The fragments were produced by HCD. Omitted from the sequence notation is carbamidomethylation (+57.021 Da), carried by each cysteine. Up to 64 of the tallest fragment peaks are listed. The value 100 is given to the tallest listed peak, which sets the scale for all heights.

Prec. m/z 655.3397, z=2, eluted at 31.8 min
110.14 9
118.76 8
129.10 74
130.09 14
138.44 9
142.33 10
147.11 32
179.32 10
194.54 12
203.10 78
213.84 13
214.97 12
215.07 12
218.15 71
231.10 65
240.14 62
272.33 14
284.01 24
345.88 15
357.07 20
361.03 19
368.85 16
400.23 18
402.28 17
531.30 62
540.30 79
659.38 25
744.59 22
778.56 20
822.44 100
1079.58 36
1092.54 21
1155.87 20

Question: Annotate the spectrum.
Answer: 129.10 = y1-H2O; 130.09 = y1-NH3; 147.11 = y1; 203.10 = a2; 218.15 = y2; 231.10 = b2; 402.28 = y4; 540.30 = y9^2+; 659.38 = y6; 822.44 = y7; 1079.58 = y9; 1092.54 = b9

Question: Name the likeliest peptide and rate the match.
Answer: TEEKYQEALAK [very high]

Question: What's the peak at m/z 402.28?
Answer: What appears at m/z 402.28 is y4, namely the last 4 residues (ALAK), charge 1+.